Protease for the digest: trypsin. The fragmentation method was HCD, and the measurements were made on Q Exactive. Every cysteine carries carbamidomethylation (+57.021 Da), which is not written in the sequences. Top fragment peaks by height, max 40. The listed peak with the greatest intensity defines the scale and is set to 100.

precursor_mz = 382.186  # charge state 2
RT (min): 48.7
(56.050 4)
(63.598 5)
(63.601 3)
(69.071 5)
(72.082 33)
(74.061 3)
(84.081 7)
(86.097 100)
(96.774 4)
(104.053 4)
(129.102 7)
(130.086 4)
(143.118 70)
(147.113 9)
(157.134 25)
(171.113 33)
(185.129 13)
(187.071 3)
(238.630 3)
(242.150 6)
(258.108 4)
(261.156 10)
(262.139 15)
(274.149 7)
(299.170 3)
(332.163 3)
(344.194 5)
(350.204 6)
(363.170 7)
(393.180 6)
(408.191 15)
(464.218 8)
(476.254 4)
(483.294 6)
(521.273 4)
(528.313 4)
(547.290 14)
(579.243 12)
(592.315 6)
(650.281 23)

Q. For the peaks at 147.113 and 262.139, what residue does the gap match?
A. The gap amounts to 115.026; the matching residue is aspartate (D) at residue mass 115.027.

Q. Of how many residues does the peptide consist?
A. It has 7 residues.

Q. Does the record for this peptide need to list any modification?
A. Nope.

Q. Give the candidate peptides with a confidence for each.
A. LAGEMDK
Assignment confidence: almost certain, 99%

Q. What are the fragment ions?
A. imm K-NH3 = 84.081; imm L/I = 86.097; imm M = 104.053; y1-H2O = 129.102; y1-NH3 = 130.086; y1 = 147.113; a2 = 157.134; b2 = 185.129; internal-GE = 187.071; b3 = 242.150; internal-AGE = 258.108; y2 = 262.139; y3 = 393.180; y5 = 579.243; y6 = 650.281